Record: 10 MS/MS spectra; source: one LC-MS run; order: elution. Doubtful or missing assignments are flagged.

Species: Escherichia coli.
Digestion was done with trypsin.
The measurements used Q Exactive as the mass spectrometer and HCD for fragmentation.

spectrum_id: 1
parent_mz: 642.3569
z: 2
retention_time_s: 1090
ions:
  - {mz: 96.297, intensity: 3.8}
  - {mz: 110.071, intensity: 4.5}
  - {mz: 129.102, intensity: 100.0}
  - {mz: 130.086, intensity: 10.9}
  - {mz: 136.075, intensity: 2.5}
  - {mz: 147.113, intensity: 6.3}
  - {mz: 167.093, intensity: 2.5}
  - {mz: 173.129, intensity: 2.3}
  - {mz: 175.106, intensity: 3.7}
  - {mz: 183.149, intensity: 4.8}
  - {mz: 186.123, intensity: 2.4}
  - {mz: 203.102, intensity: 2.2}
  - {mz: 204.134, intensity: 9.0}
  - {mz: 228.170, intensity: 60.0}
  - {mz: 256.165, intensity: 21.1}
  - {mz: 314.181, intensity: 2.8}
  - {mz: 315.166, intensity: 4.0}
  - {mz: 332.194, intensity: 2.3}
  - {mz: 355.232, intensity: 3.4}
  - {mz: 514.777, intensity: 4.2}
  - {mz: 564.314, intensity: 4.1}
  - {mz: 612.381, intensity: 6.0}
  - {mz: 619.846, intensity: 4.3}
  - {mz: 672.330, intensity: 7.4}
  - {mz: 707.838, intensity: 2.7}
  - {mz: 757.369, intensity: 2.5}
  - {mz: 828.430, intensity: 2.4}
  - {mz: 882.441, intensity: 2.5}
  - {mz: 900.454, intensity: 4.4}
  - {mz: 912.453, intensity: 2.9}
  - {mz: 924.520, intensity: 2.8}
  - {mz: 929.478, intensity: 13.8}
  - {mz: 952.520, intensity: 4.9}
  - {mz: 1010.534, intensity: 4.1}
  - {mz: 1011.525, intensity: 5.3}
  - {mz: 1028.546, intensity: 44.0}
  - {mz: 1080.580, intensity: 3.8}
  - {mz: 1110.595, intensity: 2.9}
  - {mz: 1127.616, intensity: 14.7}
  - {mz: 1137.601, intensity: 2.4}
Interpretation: [Carbamidomethyl]-VVVTRPGGEQGK (prob. 80%)
Annotated peaks: a1 129.102; a2 228.170; y10 1028.546; b2 256.165; y11 1127.616; y9 929.478; y1-NH3 130.086; y2 204.134; y7 672.330; y1 147.113; b5 612.381; y10-NH3 1011.525; b9 952.520; y10^2 514.777; y11^2 564.314; y10-H2O 1010.534; y3-NH3 315.166; b10 1080.580; b3 355.232; y11-NH3 1110.595; y9-NH3 912.453; y3-H2O 314.181; a9 924.520; y8 828.430; b11 1137.601; y2-H2O 186.123; y3 332.194

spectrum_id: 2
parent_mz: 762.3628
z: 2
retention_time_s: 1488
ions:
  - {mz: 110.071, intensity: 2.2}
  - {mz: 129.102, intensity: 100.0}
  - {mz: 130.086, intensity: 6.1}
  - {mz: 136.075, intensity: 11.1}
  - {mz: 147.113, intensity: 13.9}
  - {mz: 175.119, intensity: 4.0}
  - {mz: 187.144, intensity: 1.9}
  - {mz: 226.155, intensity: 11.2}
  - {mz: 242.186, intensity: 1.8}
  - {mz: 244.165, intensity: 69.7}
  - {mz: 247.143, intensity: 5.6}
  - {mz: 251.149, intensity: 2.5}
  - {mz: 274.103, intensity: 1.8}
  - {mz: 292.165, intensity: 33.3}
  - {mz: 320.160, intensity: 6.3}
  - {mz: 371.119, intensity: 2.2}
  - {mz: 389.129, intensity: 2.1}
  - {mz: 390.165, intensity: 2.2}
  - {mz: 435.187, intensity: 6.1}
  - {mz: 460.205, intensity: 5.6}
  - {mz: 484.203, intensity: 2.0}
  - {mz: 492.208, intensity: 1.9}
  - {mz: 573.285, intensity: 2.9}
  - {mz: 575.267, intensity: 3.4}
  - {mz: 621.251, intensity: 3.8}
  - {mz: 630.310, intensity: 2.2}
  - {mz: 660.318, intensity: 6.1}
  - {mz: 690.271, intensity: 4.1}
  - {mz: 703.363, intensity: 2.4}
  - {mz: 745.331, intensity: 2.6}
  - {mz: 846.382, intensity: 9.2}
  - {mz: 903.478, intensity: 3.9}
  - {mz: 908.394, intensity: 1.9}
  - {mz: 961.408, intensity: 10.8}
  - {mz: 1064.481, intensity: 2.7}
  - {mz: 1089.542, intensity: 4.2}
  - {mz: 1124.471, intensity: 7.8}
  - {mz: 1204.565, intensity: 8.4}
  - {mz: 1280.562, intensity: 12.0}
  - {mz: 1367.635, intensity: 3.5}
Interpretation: [Carbamidomethyl]-VYDGESLKDTDPK (prob. 90%)
Formula: C65H102N16O26 | Error: -2.7 ppm | Bonds covered: 10 of 12
Annotated peaks: a1 129.102; y2 244.165; a2 292.165; y1 147.113; b11 1280.562; y2-H2O 226.155; imm. Y 136.075; y11 1204.565; b2 320.160; b3 435.187; y1-NH3 130.086; internal KDTD 460.205; y10 1089.542; b6-H2O 690.271; y8 903.478; b5 621.251; y12 1367.635; y5 575.267; b9 1064.481; y6 703.363; internal DGES 389.129; b4 492.208; internal LK 242.186; internal GES 274.103

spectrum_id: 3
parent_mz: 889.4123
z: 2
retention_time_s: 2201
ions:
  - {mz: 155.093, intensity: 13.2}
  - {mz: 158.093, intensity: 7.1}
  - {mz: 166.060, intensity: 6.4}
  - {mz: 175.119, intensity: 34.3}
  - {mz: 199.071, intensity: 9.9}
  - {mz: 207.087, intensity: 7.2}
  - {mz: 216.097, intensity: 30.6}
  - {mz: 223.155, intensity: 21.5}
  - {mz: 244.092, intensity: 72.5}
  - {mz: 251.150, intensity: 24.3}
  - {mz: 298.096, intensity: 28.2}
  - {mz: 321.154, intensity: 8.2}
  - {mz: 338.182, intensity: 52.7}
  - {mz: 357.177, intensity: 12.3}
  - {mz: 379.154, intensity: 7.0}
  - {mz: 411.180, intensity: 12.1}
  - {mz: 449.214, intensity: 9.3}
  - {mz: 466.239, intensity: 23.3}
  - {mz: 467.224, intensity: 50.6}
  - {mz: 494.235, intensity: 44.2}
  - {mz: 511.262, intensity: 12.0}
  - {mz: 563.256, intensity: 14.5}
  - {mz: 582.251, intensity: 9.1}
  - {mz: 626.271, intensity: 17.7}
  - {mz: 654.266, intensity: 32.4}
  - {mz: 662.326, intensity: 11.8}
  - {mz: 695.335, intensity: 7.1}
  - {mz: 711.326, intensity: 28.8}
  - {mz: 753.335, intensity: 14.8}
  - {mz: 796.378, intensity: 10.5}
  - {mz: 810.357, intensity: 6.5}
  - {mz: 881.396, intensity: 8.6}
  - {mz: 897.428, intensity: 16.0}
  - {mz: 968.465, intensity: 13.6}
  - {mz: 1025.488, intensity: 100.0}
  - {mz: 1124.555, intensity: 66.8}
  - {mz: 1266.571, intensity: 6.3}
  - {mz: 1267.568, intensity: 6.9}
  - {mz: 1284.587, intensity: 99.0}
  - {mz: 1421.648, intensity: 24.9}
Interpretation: [Carbamidomethyl]-GELHC[Carbamidomethyl]VGATTLDEYR (prob. 75%)
Annotated peaks: y9 1025.488; y11 1284.587; b2 244.092; y10 1124.555; y2 338.182; y3 467.224; b4 494.235; y1 175.119; b5 654.266; a2 216.097; y12^2 711.326; internal HC[Carbamidomethyl] 298.096; y12 1421.648; internal LH 251.150; a4 466.239; internal LH-CO 223.155; a5 626.271; y7 897.428; b6 753.335; y8 968.465; b3 357.177; internal LHC[Carbamidomethyl] 411.180; y6 796.378; y7^2 449.214; y4 582.251; b8 881.396; y2-NH3 321.154; y1-NH3 158.093; y5 695.335; y11-NH3 1267.568; b7 810.357; y11-H2O 1266.571

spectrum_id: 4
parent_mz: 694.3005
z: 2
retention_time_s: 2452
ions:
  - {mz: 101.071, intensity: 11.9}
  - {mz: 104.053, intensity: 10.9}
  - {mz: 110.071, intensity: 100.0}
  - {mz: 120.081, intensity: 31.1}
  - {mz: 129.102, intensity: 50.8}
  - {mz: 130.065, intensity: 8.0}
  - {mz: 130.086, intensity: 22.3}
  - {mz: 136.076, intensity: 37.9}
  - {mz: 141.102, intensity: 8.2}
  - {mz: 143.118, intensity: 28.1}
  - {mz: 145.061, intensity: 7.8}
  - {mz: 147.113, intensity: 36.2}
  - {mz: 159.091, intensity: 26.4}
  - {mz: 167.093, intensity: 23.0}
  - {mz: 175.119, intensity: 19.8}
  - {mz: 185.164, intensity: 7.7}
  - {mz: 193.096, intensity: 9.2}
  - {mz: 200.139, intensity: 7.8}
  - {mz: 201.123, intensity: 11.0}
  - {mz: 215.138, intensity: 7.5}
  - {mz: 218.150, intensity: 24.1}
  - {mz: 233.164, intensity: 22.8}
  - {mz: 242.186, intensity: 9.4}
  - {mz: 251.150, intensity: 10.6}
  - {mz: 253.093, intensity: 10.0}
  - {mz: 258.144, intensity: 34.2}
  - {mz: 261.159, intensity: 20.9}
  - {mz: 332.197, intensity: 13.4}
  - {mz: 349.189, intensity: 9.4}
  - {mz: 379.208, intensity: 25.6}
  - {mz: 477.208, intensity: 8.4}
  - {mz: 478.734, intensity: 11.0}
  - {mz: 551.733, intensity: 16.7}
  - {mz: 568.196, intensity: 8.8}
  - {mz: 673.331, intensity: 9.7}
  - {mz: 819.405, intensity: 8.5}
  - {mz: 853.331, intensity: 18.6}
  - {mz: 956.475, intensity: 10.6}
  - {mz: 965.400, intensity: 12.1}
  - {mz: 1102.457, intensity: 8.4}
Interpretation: [Carbamidomethyl]-DLHDDAEWMAK (prob. 60%); D[Carbamidomethyl]LHDDAEWMAK (prob. 5%)
Annotated peaks (first sequence): imm. H 110.071; y1-H2O 129.102; y1 147.113; a2 258.144; imm. W 159.091; y2 218.150; y1-NH3 130.086; b7 853.331; y9^2 551.733; y8 965.400; y2-NH3 201.123; imm. M 104.053; internal LH 251.150; internal HD 253.093; y3 349.189; y9 1102.457; y2-H2O 200.139; a1 145.061

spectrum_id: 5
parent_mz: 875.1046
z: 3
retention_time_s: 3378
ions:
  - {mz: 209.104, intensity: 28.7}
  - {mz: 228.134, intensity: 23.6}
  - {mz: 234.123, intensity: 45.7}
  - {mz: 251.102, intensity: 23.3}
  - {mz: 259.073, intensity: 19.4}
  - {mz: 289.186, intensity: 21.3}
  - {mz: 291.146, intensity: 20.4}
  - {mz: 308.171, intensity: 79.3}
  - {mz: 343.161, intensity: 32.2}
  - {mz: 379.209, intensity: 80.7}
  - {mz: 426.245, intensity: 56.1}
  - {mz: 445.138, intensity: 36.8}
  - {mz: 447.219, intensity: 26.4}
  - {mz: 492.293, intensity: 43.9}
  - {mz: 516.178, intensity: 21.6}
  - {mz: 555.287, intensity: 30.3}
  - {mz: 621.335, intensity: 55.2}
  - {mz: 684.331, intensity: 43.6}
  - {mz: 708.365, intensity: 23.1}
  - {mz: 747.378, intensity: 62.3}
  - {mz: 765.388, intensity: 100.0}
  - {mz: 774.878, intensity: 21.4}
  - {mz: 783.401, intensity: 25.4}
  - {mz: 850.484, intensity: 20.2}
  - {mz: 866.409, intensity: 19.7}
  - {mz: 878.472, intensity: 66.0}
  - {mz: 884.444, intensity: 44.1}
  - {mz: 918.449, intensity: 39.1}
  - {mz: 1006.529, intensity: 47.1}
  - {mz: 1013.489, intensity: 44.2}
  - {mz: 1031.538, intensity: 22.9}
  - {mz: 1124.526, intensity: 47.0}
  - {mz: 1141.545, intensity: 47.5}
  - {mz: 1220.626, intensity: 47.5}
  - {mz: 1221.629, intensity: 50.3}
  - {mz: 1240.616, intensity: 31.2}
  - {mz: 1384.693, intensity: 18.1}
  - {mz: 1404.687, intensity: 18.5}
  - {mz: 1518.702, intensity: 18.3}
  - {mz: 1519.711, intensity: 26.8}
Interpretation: [Carbamidomethyl]-LHALESGIQVDYVQETVEEHAAK (prob. 70%)
Annotated peaks: b7 765.388; b3 379.209; b2 308.171; b8 878.472; b7-H2O 747.378; y4 426.245; b5 621.335; b11+i 1221.629; y10 1141.545; b11 1220.626; b9 1006.529; y10-NH3 1124.526; y9 1013.489; y8 884.444; b4 492.293; y6 684.331; internal QVD 343.161; y11 1240.616; y5 555.287; internal HA 209.104; y13+i 1519.711; y7 783.401; internal QV 228.134; b6 708.365; y3 289.186; y13 1518.702

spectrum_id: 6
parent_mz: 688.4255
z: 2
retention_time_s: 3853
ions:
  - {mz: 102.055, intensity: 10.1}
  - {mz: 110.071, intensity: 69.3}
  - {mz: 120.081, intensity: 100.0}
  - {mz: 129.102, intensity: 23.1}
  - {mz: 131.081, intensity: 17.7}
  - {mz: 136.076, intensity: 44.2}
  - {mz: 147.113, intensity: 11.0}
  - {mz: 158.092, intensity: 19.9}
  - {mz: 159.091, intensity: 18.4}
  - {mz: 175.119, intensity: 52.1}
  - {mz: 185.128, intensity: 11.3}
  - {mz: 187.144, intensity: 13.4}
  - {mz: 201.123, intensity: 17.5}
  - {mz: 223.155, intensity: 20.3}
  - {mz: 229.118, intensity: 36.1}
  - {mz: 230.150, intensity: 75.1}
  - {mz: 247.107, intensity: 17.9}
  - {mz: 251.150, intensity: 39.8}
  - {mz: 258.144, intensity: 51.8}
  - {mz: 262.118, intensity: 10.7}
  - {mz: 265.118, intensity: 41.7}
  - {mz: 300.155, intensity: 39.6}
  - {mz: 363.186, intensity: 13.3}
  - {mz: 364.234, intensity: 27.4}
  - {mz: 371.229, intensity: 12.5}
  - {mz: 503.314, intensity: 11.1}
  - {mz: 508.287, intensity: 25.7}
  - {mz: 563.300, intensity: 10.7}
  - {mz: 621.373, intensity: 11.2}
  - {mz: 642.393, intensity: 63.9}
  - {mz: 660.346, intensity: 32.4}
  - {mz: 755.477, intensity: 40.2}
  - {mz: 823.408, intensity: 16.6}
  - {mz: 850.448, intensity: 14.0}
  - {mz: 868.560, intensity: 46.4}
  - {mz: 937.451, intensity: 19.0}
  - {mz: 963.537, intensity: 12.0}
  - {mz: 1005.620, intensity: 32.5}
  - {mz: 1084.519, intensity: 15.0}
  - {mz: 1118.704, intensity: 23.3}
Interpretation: [Carbamidomethyl]-TVLHLIPSGILR (prob. 50%)
Annotated peaks: a2 230.150; imm. H 110.071; y6 642.393; y1 175.119; b2 258.144; y8 868.560; y7 755.477; internal LH 251.150; y9 1005.620; internal LHL 364.234; b4 508.287; y10 1118.704; internal LH-CO 223.155; y1-NH3 158.092; a1 131.081; b3 371.229; b5 621.373; y9^2 503.314

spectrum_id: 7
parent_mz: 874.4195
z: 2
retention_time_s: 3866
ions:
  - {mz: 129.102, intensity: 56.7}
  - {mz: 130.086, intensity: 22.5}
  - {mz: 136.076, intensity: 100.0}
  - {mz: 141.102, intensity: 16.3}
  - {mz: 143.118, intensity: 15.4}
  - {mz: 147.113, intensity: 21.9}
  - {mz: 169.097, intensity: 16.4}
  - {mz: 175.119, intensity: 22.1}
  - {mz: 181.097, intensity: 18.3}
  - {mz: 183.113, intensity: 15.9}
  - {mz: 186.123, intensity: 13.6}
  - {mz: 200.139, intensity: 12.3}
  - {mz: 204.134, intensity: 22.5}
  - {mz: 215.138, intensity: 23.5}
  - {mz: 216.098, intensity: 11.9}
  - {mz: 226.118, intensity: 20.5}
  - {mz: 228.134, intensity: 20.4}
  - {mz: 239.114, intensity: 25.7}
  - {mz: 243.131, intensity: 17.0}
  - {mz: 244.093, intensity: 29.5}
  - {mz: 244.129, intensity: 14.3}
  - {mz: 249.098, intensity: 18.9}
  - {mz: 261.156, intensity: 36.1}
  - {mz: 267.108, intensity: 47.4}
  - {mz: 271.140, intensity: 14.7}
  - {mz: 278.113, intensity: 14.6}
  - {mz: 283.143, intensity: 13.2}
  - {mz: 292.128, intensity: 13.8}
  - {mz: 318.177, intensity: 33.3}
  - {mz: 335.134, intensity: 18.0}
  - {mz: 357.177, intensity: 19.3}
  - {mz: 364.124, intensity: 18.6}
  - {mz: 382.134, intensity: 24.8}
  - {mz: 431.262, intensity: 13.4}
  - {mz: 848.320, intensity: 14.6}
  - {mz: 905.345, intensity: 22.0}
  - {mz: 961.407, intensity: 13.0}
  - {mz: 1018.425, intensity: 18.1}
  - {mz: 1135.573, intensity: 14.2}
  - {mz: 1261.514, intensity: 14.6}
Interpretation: HEDMYTAINE[Carbamidomethyl]LINK (prob. 35%); HEDM[Carbamidomethyl]YTAINELINK (prob. 35%)
Annotated peaks (first sequence): imm. Y 136.076; y1-H2O 129.102; b2 267.108; y2 261.156; a2 239.114; b3 382.134; y1-NH3 130.086; y1 147.113; internal IN 228.134; b2-H2O 249.098; b3-H2O 364.124; b7 848.320; b10 1261.514; y2-NH3 244.129; b8 961.407; internal IN-CO 200.139

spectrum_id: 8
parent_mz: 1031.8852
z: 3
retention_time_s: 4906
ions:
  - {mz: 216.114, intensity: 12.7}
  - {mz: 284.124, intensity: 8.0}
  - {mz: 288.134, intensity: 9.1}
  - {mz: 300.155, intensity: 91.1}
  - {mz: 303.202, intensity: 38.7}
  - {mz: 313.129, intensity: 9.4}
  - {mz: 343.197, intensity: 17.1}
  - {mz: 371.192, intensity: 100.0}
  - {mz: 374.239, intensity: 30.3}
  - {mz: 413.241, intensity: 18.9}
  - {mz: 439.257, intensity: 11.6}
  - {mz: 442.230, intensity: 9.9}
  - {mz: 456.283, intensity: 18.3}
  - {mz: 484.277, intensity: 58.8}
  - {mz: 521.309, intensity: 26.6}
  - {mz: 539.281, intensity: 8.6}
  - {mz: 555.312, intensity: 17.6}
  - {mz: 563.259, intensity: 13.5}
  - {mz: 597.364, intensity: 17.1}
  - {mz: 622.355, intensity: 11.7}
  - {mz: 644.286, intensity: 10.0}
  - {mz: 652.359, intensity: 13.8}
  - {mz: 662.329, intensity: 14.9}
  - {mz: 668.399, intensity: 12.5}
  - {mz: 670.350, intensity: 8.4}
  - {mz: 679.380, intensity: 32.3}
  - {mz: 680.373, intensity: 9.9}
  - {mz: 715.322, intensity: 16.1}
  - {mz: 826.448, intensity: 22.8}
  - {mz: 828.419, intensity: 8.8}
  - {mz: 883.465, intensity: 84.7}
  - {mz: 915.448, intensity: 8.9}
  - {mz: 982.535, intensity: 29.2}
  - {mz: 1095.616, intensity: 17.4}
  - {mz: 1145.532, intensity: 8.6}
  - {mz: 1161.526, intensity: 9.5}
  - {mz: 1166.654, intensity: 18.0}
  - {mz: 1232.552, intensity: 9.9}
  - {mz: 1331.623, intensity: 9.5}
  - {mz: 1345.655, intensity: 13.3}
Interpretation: no peptide assigned

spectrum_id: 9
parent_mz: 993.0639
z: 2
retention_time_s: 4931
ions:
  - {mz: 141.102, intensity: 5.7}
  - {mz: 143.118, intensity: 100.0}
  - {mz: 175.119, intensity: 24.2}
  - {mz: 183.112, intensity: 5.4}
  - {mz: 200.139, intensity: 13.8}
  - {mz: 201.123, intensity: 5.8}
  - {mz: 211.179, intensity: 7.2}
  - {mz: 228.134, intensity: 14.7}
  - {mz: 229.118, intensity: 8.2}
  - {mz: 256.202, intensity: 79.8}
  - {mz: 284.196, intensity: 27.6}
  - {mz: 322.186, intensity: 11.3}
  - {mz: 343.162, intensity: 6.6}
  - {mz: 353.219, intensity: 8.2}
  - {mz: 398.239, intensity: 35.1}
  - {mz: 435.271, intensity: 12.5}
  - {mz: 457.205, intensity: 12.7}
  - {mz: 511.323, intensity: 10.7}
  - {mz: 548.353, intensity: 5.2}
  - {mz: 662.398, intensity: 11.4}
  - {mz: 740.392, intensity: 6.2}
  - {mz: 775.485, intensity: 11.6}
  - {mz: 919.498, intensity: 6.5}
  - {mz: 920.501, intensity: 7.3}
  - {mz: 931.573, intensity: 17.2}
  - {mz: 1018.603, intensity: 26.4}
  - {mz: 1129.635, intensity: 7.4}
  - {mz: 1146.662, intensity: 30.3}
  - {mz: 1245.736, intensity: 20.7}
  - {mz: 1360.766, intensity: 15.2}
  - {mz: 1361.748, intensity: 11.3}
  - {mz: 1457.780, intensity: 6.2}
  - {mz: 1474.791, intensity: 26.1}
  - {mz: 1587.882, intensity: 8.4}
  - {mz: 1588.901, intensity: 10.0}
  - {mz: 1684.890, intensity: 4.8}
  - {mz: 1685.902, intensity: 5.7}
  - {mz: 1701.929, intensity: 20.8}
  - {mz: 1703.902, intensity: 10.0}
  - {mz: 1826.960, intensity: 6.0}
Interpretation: [Carbamidomethyl]-LLNLNDVQSGVLNIIFR (prob. 70%)
Annotated peaks: a1 143.118; a2 256.202; b3 398.239; y10 1146.662; b2 284.196; y9 1018.603; y13 1474.791; y1 175.119; y15 1701.929; y11 1245.736; y8 931.573; y12 1360.766; internal LN 228.134; internal LN-CO 200.139; internal NLND 457.205; y3 435.271; y6 775.485; y5 662.398; y2 322.186; b4 511.323; y14 1587.882; y10-NH3 1129.635; internal LND 343.162; y13-NH3 1457.780; b6 740.392; y15-NH3+i 1685.902; y4 548.353; y15-NH3 1684.890

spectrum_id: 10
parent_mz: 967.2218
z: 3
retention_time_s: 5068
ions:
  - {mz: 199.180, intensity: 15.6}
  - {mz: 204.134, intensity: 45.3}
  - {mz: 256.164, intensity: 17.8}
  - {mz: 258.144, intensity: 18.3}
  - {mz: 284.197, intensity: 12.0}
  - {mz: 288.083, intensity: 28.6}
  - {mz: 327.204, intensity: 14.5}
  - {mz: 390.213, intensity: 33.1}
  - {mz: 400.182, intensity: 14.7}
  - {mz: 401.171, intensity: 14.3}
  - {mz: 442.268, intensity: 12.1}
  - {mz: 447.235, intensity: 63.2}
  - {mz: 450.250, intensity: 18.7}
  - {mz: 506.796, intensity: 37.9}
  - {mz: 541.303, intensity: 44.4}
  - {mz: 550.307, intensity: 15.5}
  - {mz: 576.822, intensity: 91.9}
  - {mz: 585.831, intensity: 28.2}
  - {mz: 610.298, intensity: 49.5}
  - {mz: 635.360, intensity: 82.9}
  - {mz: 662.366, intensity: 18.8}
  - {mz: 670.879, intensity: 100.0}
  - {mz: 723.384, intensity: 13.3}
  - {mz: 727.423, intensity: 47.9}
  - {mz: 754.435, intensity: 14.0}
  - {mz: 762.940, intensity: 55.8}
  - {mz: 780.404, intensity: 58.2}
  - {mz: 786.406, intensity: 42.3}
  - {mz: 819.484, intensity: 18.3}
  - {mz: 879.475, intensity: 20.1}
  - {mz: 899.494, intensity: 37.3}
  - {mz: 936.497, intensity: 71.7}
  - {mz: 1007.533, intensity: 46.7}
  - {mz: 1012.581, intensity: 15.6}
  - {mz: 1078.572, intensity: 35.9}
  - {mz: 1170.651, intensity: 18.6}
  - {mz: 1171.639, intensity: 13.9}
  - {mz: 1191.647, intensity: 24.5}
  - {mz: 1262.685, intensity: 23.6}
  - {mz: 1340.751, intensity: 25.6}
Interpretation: [Carbamidomethyl]-SKNNTALILSAVAIAIALAAGVGLYGWGK (prob. 25%); SK[Carbamidomethyl]NNTALILSAVAIAIALAAGVGLYGWGK (prob. 20%)
Annotated peaks (first sequence): b13^2 670.879; b11-H2O^2 576.822; b12^2 635.360; y9 936.497; y4 447.235; y7 780.404; b15^2 762.940; y5 610.298; b14^2 727.423; y10 1007.533; y2 204.134; b10-H2O^2 541.303; b7 786.406; b9^2 506.796; b8 899.494; y11 1078.572; y3 390.213; b11^2 585.831; b13 1340.751; y12 1191.647; y13 1262.685; y8 879.475; b13-NH3^2 662.366; b8^2 450.250; b11 1170.651; internal SAV 258.144; b16^2 819.484; internal AIA 256.164; b9 1012.581; b10^2 550.307; internal ALAA 327.204; b15-NH3^2 754.435; y6 723.384; internal VAI 284.197